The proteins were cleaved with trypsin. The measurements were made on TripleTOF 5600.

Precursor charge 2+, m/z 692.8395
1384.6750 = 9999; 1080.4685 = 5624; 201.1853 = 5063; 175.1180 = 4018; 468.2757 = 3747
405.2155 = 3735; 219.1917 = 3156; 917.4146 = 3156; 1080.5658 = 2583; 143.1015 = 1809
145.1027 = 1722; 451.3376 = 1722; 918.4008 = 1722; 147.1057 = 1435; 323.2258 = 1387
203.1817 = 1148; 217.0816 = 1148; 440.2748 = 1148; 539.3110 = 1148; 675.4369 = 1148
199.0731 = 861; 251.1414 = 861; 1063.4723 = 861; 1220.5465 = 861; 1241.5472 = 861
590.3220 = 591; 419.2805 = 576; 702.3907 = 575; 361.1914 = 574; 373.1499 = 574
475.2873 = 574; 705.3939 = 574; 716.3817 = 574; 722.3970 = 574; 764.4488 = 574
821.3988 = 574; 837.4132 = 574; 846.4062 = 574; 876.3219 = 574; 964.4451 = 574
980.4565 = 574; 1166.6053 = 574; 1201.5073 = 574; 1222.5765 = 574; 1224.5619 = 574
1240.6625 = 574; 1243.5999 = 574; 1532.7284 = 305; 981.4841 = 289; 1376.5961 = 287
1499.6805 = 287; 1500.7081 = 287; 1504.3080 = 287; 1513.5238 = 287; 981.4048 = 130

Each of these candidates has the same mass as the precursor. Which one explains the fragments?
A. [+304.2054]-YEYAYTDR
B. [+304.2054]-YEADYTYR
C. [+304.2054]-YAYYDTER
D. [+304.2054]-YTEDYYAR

Chosen: C ([+304.2054]-YAYYDTER).

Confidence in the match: 85%
Interpreted peaks: 175.1180: y1 +R, 405.2155: y3 +TE, 917.4146: y7, 468.2757: b1 +[+304.2054]-Y, 539.3110: b2 +A, 980.4565: b5 +YYD, 440.2748: a1